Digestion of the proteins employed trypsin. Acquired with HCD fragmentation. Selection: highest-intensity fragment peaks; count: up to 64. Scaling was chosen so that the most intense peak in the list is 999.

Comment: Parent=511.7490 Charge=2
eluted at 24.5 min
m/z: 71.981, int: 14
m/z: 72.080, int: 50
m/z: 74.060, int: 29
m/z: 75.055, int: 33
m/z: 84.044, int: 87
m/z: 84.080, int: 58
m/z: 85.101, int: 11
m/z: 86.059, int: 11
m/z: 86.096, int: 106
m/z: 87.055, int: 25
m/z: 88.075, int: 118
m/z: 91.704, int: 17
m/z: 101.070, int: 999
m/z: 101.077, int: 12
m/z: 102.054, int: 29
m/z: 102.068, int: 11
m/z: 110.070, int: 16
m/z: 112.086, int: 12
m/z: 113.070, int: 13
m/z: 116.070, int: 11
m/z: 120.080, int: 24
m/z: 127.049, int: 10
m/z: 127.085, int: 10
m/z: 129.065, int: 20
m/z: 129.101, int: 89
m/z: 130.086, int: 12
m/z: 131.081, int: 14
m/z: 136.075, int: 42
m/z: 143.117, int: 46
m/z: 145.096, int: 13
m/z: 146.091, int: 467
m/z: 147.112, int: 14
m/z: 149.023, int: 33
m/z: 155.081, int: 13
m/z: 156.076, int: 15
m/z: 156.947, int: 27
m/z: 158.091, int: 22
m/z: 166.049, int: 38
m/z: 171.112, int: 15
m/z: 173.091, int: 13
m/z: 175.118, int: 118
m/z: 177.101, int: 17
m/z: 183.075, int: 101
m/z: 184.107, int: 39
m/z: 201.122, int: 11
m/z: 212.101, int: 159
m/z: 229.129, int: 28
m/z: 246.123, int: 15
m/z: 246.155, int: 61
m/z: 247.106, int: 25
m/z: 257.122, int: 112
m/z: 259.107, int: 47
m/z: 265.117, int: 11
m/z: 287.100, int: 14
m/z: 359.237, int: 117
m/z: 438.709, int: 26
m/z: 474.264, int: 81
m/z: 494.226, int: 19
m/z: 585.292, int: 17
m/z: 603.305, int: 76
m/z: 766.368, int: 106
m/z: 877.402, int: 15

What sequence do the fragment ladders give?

The precursor m/z of 511.7490 at charge 2+ translates to a neutral mass of 1021.483 Da.

y ladder from the C-terminus, baseline water + proton = 19.018:
y1 175.118: +156.100 = R
y2 246.155: +71.037 = A
y3 359.237: +113.082 = L/I
y4 474.264: +115.027 = D
y5 603.305: +129.041 = E
y6 766.368: +163.063 = Y
From the last y ion up to MH+: 256.12 = a gap consistent with Q + Q

We read the b series from the N-terminus, starting from a proton (1.007):
b1 129.065: +128.058 = A with the terminal +57.02
b2 257.122: +128.057 = Q

The peptide that matches is [+57.0215]-AQYEDIAR, with a calculated mass of 1021.483 Da. The steps do not tell L from I, so the letters chosen there are not shown by the ladders.

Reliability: 90%
Peaks accounted for:
| m/z | ion |
|---|---|
| 101.070 | a1 |
| 175.118 | y1 |
| 359.237 | y3 |
| 257.122 | b2 |
| 86.096 | imm L/I |
| 766.368 | y6 |
| 84.044 | imm E-H2O |
| 474.264 | y4 |
| 603.305 | y5 |
| 246.155 | y2 |
| 136.075 | imm Y |
| 102.054 | imm E |
| 229.129 | a2 |
| 438.709 | y7-H2O^2+ |
| 158.091 | y1-NH3 |
| 129.065 | b1 |
| 585.292 | y5-H2O |
| 877.402 | y7-NH3 |
| 112.086 | imm R-NH3 |